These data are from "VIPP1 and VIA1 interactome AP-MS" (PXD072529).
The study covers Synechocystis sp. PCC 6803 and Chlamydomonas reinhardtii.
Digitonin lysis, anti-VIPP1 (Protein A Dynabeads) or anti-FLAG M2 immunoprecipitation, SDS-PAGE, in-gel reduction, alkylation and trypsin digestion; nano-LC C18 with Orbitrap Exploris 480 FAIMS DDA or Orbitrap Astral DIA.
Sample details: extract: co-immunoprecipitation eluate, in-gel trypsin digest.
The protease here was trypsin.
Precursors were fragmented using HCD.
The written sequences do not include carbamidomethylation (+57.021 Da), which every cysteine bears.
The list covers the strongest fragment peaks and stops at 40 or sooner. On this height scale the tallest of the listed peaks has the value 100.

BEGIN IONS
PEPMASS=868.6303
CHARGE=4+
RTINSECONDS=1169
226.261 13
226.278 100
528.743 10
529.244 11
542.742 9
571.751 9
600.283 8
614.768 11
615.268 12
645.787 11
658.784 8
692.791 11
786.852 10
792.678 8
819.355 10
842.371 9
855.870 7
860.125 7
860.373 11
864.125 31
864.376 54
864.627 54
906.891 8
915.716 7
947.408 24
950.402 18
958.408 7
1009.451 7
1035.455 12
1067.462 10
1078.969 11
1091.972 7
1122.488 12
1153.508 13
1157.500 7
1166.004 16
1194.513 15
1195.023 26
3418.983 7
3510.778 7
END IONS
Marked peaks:
* 542.742 = b10^2
* 600.283 = y6
* 614.768 = b12^2
* 615.268 = b12^2 iso1
* 645.787 = y13^2
* 692.791 = b14-H2O^2
* 786.852 = b16^2
* 792.678 = b24^3
* 819.355 = b8
* 842.371 = y26^3
* 864.125 = parent-H2O^4
* 864.376 = parent-NH3^4
* 864.627 = parent-NH3^4 iso1
* 906.891 = y18^2
* 947.408 = b9
* 950.402 = y19^2
* 1009.451 = y10
* 1035.455 = y21^2
* 1078.969 = y22^2
* 1122.488 = y23^2
* 1153.508 = y12
* 1157.500 = y24-NH3^2
* 1166.004 = y24^2
* 1194.513 = y25^2
* 1195.023 = y25^2 iso1
Rank 1: SGQSSRSEQHGSSSGLSSSYGQHGSGSHQSSGHGR, 0.90
Theoretical neutral mass: 3470.4928 Da; Mass error: -0.2 ppm; Explained intensity: 65%; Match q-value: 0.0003; Source protein: Hornerin (HRNR, Q86YZ3); Taxon: Homo sapiens; Precursor neutral mass: 3470.492 Da